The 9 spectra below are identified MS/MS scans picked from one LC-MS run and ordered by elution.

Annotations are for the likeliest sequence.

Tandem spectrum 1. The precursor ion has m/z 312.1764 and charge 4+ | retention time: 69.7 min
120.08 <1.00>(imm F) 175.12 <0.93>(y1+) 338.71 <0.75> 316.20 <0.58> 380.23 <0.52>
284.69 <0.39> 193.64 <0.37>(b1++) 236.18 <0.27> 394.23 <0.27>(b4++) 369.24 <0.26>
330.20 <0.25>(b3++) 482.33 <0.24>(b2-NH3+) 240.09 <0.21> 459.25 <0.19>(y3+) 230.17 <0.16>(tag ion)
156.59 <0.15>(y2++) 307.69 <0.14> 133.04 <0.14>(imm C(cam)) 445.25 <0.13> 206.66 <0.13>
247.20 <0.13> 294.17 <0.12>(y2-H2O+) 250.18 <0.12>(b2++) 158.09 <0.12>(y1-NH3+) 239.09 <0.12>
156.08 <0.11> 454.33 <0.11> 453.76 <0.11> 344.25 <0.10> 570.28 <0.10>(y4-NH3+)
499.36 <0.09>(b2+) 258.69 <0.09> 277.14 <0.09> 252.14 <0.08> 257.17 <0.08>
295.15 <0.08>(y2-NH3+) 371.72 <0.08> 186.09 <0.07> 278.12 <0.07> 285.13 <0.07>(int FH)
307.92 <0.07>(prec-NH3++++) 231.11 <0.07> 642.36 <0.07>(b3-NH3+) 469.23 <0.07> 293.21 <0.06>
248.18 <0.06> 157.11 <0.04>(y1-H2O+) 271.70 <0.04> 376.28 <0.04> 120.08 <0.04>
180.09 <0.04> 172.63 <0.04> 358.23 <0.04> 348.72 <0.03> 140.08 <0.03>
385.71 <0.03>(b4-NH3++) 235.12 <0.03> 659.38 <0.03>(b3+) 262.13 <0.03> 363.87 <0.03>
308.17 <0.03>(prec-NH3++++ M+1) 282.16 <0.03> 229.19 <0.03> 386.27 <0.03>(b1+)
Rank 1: (+229.16)-RLC(+57.02)QFHR (prob. 99%)
Calculated mass: 1244.6763 Da | Precursor error: +0.1 ppm | Species: Homo sapiens | Observed mass: 1244.676 Da

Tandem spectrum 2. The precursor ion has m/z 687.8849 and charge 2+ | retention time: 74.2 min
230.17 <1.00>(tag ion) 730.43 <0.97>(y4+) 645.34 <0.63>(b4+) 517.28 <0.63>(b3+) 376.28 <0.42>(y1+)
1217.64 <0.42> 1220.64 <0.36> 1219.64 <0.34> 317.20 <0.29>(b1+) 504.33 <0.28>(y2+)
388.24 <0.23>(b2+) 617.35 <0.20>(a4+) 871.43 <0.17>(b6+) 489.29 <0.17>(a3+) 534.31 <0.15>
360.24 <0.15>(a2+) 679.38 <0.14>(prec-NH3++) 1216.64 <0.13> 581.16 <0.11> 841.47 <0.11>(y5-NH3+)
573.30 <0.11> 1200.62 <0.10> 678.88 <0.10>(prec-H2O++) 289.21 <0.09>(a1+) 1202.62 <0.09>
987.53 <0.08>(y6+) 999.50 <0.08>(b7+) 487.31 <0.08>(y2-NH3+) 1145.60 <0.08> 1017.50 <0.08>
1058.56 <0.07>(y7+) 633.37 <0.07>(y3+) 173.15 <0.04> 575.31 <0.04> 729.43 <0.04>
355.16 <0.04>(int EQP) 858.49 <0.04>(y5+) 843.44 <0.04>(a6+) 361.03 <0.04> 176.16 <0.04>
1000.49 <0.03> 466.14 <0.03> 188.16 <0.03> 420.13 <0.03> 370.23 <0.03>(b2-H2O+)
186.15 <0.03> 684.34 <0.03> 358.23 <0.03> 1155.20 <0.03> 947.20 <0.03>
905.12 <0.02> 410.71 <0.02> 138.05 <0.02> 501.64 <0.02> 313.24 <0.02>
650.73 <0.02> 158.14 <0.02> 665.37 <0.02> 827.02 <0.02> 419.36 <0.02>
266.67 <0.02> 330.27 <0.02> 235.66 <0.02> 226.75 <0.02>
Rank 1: (+229.16)-SAEQPEQK(+229.16) (prob. 99%)
Calculated mass: 1373.7556 Da | Precursor error: -0.3 ppm | Species: Homo sapiens | Observed mass: 1373.755 Da

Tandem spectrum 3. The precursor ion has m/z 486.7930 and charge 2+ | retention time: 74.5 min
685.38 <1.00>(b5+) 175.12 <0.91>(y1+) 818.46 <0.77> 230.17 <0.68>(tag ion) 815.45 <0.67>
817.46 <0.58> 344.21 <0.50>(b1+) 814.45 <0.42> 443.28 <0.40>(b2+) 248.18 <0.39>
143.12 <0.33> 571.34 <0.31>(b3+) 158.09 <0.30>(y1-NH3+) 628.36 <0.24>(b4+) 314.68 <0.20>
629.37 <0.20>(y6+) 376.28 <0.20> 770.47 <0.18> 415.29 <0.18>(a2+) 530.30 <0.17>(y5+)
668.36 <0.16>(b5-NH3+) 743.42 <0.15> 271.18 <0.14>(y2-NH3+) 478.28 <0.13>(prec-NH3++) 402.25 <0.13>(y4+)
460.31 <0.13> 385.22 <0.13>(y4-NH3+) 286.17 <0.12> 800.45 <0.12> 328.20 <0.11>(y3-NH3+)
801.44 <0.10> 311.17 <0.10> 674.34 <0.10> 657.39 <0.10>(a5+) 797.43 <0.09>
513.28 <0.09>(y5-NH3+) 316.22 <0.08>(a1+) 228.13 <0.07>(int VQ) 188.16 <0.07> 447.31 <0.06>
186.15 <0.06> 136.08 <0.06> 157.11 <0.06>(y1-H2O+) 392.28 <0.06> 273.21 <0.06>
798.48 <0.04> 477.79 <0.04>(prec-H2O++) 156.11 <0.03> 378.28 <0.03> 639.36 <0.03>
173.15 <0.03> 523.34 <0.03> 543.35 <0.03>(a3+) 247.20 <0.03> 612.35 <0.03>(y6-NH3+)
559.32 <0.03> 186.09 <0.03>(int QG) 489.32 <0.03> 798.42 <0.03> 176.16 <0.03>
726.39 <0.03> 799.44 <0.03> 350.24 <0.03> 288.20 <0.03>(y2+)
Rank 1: (+229.16)-NVQGGIR (prob. 99%)
Calculated mass: 971.5715 Da | Precursor error: -0.1 ppm | Species: Homo sapiens | Observed mass: 971.571 Da

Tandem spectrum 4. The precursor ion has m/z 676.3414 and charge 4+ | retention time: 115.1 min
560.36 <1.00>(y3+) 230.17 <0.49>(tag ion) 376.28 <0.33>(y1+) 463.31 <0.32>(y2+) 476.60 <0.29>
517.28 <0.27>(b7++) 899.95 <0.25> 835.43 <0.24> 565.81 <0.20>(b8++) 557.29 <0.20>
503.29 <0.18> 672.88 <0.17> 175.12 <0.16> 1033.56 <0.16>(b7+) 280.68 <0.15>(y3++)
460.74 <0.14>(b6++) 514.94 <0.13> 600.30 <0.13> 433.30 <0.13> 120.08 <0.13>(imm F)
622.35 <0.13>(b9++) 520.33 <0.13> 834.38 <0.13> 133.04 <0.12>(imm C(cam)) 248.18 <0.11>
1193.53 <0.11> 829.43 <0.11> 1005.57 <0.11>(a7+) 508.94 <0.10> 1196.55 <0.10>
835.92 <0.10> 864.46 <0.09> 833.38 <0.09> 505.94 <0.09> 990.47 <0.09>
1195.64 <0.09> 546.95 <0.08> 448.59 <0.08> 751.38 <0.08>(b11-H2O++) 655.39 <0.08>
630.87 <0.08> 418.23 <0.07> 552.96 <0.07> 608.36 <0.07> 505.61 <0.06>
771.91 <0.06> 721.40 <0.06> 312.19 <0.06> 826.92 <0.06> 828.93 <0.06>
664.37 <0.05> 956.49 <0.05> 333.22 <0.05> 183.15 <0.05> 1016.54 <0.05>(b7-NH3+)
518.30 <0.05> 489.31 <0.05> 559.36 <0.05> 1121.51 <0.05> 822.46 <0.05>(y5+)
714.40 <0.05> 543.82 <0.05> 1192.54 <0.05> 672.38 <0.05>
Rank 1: (+229.16)-YREANGLPIM(+15.99)ESNC(+57.02)FDPSK(+229.16) (prob. 90%)
Calculated mass: 2701.3246 Da | Precursor error: +4.4 ppm | Species: Homo sapiens | Observed mass: 2701.336 Da

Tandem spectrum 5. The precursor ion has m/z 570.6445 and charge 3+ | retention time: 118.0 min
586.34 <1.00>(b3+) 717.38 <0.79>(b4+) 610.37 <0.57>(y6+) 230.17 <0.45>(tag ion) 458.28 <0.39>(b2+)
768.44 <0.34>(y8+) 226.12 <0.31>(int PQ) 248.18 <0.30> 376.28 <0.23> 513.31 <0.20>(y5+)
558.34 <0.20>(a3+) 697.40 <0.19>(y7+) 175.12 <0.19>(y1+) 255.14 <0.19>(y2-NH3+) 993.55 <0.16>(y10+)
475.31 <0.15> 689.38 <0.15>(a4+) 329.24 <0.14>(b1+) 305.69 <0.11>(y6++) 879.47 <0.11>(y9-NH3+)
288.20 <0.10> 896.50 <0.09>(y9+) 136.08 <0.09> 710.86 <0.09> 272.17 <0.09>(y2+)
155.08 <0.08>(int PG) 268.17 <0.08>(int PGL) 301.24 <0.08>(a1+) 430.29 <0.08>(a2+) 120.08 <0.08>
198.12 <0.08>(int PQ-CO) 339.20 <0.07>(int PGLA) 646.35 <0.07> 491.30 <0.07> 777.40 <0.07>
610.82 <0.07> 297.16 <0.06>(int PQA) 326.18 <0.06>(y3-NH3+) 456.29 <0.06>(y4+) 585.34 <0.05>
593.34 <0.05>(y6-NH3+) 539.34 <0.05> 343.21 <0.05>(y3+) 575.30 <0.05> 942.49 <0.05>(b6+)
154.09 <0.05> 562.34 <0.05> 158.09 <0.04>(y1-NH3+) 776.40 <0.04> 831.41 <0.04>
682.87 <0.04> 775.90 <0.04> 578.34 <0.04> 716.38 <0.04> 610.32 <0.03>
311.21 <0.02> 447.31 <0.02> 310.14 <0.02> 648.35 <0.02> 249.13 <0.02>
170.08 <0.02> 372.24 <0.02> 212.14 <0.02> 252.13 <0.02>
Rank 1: (+229.16)-VEQMPQASPGLAPR (prob. 99%)
Calculated mass: 1708.9133 Da | Precursor error: -1.0 ppm | Species: Homo sapiens | Observed mass: 1708.912 Da

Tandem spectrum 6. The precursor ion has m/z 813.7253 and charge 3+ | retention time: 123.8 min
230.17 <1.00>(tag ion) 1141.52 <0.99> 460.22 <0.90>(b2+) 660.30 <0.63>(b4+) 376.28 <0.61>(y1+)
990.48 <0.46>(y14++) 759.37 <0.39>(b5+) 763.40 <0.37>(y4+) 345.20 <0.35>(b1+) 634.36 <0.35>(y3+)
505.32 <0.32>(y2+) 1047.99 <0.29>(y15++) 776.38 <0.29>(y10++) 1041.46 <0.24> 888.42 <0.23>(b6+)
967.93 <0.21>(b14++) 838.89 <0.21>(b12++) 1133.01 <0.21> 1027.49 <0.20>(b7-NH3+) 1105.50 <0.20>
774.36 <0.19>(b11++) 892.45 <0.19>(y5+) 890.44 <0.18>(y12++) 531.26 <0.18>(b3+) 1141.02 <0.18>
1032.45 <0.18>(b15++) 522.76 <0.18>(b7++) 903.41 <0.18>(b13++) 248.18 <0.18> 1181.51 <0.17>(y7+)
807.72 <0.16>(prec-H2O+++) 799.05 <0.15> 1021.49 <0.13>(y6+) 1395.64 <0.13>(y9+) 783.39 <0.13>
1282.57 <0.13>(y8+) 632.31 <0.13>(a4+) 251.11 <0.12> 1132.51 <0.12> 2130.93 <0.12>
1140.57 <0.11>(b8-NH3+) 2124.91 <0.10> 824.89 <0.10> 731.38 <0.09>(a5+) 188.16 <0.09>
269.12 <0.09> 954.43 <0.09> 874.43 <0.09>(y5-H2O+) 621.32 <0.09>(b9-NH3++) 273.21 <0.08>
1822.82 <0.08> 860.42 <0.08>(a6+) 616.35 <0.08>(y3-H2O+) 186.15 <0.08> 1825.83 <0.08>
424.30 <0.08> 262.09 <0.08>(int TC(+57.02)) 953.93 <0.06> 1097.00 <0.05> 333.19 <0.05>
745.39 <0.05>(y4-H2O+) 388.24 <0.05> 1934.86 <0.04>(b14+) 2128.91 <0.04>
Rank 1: (+229.16)-DDAEVERLTC(+57.02)EEEEEK(+229.16) (prob. 99%)
Calculated mass: 2438.1525 Da | Precursor error: +0.7 ppm | Observed mass: 2438.154 Da

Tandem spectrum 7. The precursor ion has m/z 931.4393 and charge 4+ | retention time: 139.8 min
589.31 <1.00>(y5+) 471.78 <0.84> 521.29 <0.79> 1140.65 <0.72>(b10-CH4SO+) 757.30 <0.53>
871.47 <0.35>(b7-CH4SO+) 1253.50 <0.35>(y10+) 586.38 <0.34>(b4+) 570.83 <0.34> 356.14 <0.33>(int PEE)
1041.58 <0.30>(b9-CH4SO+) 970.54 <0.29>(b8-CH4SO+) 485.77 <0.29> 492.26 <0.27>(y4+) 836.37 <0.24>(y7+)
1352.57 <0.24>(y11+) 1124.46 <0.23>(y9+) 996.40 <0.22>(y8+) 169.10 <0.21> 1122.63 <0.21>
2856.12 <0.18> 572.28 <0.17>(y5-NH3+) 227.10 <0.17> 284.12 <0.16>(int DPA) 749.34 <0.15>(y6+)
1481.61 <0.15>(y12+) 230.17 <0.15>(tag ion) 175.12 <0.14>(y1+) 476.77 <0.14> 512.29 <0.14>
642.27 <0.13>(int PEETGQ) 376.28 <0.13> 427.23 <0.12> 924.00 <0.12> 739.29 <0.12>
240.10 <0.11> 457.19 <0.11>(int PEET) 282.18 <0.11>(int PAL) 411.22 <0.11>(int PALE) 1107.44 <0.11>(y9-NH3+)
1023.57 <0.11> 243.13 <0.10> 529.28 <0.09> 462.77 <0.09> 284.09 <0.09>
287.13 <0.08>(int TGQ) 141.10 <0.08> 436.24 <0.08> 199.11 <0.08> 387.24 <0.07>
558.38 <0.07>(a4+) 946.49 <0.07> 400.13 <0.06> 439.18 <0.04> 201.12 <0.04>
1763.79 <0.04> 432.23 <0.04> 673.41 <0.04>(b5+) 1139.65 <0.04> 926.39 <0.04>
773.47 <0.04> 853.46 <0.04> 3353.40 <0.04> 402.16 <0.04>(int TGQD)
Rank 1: (+229.16)-VSGISM(+15.99)DVAVPEETGQDPALEVEQC(+57.02)SC(+57.02)PPGYR (prob. 90%)
Calculated mass: 3721.7113 Da | Precursor error: +4.5 ppm | Species: Homo sapiens | Observed mass: 3721.728 Da

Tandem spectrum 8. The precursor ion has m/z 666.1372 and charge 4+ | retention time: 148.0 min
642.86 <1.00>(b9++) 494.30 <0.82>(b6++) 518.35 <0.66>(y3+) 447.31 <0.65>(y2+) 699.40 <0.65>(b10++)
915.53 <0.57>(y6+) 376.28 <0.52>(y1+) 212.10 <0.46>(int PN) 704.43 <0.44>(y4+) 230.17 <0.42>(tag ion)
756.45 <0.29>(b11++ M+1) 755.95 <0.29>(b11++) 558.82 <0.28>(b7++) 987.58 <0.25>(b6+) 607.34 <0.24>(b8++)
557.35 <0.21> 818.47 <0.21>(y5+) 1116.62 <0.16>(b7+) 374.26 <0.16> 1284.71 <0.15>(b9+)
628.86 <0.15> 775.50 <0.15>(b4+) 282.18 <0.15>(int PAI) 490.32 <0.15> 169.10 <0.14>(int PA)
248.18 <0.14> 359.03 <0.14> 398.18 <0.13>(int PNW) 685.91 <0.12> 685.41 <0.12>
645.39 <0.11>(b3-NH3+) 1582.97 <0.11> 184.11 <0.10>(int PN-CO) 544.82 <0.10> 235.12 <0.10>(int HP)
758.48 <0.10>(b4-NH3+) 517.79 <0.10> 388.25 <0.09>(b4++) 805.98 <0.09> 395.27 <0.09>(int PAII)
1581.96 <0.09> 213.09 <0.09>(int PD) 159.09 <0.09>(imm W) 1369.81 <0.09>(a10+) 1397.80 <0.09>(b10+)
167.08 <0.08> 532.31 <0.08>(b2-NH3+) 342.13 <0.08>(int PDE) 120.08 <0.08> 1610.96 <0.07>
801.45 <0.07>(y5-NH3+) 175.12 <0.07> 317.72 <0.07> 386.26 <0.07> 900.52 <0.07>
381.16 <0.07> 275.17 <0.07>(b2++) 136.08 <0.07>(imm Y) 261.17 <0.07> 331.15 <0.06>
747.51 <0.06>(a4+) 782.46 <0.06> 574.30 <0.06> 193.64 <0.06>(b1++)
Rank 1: (+229.16)-RYILPDEPAIIVHPNWAAK(+229.16) (prob. 99%)
Calculated mass: 2660.5208 Da | Precursor error: -0.4 ppm | Species: Homo sapiens | Observed mass: 2660.520 Da

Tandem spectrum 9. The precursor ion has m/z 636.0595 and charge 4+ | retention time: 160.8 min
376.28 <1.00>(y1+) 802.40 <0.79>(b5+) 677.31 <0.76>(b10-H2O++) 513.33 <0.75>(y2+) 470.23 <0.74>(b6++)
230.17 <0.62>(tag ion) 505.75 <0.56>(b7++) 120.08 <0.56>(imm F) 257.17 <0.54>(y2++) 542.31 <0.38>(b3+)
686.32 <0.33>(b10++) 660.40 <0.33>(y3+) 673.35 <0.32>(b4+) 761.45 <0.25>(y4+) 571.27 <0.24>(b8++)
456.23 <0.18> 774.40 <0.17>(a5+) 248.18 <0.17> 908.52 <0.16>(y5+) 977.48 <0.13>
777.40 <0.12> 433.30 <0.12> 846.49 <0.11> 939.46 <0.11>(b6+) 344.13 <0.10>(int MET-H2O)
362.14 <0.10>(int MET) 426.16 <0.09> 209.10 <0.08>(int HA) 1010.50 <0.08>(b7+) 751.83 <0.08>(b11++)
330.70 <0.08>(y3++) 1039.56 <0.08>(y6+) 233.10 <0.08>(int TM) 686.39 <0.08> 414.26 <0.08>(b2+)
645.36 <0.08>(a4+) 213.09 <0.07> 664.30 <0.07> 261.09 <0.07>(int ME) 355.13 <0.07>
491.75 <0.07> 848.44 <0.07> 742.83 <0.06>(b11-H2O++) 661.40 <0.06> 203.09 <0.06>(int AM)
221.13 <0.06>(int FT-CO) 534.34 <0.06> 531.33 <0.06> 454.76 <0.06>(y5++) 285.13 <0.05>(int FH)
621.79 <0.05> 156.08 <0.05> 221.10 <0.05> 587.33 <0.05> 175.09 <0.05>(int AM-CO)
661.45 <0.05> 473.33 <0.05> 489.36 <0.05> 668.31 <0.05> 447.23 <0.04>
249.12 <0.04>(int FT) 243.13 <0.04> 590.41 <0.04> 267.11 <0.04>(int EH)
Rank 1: (+229.16)-PSQMEHAMETMMFTFHK(+229.16) (prob. 99%)
Calculated mass: 2540.2090 Da | Precursor error: -0.0 ppm | Species: Homo sapiens | Observed mass: 2540.209 Da

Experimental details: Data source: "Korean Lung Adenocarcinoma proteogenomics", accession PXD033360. This one is from Homo sapiens. Cleaved with trypsin. Peptides were fragmented with HCD and the spectra were recorded on Q Exactive.